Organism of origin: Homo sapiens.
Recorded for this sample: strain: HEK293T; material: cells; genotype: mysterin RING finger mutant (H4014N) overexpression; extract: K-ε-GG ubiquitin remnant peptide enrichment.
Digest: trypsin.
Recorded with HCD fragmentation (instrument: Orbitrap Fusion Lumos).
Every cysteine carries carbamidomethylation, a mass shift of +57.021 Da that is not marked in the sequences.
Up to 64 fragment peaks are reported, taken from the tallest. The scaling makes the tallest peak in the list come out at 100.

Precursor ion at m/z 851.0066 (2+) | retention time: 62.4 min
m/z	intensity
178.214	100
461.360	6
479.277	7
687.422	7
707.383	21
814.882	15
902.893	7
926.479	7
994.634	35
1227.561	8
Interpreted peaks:
y10+: 994.634
y12++ +HK(+114.04): 687.422
b5+: 707.383
ID: DIVHK(+114.04)PGPIVLTVAK
Confidence: low, 60%
Next best: none of these - low, 40%
Precursor neutral mass: 1699.999 Da